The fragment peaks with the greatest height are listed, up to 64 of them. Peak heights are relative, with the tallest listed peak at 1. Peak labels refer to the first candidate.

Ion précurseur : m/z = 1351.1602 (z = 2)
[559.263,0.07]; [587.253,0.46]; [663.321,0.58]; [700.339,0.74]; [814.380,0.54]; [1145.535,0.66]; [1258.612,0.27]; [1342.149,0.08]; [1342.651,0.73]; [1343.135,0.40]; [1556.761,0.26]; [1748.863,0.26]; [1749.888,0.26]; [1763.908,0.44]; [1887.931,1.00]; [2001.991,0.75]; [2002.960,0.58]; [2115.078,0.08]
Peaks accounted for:
1887.931: y19
2001.991: y20
700.339: b6
1342.651: precursor-NH3++
1145.535: y12
663.321: y6
814.380: b7
587.253: b5
1258.612: y13
1556.761: b14
1749.888: b17-H2O
2115.078: y21
1342.149: precursor-H2O++
559.263: a5
Potential peptides: {"GTQYHINPTGNFIIGGPVGDC[Carbamidomethyl]GLTGR": 0.60, "other": 0.40}
Neutral mass: 2700.306 Da

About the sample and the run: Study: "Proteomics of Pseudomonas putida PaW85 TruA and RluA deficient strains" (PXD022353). This one is from Pseudomonas putida KT2440. Sample details: strain: PaW85 (KT2440 isogenic); material: whole cells; genotype: rluA deletion; medium: M9 glucose + casamino acids; time: mid-log phase. Enzymatic digestion was performed using trypsin. Acquired on LTQ Orbitrap XL.